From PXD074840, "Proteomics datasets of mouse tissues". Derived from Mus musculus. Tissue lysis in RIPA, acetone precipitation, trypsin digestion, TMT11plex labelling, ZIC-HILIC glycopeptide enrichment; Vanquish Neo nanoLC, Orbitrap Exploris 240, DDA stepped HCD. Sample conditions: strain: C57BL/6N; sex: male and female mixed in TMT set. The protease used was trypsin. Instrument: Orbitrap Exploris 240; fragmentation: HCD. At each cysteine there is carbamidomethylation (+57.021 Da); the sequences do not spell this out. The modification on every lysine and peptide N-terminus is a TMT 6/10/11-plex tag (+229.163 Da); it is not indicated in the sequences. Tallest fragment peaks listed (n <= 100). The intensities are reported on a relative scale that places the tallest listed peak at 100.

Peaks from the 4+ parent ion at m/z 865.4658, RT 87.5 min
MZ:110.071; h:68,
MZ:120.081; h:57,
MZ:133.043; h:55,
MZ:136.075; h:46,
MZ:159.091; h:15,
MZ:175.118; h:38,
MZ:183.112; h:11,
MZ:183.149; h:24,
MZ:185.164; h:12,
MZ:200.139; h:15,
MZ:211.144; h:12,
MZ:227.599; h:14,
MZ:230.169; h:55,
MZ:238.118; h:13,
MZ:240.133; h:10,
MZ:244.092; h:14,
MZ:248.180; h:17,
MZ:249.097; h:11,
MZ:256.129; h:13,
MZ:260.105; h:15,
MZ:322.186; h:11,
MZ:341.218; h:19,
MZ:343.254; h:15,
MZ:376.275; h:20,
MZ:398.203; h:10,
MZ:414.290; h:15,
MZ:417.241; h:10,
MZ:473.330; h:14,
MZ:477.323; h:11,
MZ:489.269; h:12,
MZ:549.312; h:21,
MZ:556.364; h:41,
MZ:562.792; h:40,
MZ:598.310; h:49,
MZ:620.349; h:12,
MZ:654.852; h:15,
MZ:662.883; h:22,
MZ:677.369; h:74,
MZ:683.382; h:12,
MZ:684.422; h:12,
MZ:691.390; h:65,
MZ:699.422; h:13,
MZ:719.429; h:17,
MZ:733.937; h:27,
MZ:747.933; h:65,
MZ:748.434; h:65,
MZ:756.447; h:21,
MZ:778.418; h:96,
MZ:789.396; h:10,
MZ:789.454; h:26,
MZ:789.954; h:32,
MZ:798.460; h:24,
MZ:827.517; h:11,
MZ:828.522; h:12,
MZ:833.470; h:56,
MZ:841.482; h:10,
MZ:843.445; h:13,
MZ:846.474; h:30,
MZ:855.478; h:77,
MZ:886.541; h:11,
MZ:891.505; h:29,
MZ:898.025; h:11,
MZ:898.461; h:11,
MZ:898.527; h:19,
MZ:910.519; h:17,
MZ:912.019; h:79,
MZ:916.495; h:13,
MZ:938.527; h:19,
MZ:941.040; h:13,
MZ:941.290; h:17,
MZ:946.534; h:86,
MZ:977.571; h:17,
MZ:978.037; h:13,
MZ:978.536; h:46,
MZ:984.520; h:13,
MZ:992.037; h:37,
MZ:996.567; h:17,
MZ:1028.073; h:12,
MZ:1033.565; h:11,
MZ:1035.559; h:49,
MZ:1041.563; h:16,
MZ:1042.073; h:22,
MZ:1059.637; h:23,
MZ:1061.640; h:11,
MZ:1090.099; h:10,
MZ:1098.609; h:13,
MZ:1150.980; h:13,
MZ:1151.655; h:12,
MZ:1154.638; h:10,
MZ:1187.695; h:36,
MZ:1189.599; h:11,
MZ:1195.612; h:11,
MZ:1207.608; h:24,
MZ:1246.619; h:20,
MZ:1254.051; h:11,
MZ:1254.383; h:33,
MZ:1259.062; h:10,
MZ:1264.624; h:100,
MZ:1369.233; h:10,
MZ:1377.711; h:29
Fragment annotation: 110.071 -> H immonium | 120.081 -> F immonium | 133.043 -> C(cam) immonium | 136.075 -> Y immonium | 175.118 -> y1 | 230.169 -> whole tag | 260.105 -> int CV | 322.186 -> y2 | 341.218 -> int NLL | 343.254 -> b1 | 414.290 -> b2 | 549.312 -> y4 | 556.364 -> b4 | 620.349 -> y5 | 662.883 -> b10^2 | 677.369 -> y6 | 691.390 -> b11^2 | 719.429 -> b5 | 747.933 -> b12^2 | 748.434 -> b12^2 M+1 | 778.418 -> y7 | 789.454 -> b13-H2O^2 | 789.954 -> b13-H2O^2 M+1 | 798.460 -> b13^2 | 833.470 -> b6 | 846.474 -> b14-H2O^2 | 855.478 -> b14^2 | 891.505 -> y8 | 912.019 -> b15^2 | 978.536 -> y9 | 992.037 -> b16^2 | 1035.559 -> y10 | 1041.563 -> b17^2 | 1042.073 -> b17^2 M+1 | 1059.637 -> b8 | 1187.695 -> b9 | 1189.599 -> y12-H2O | 1207.608 -> y12 | 1246.619 -> y13-H2O | 1264.624 -> y13 | 1377.711 -> y14
Candidates, best first:
1. LAAAYNLLQHGITNLCVIGGDGSLTGANIFR - 99%
Mods: only the fixed ones; Molecular formula: C150[13C]4H249N42[15N]O45S; Calculated mass: 3457.8343 Da; Mass error: -0.1 ppm; Bonds covered: 26 of 30; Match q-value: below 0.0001; Organism: Mus musculus; Precursor neutral mass: 3457.834 Da; Order not fixed by the main ion series: G20-D21, N28-I29
Apparently also in the isolation window: DGLALGPGPFVTALEYATDTK, charge 3, m/z 865.48; its peaks: 376.275 -> y1 | 477.323 -> y2 | 699.422 -> b5 | 756.447 -> b6 | 910.519 -> b8 | 1154.638 -> b10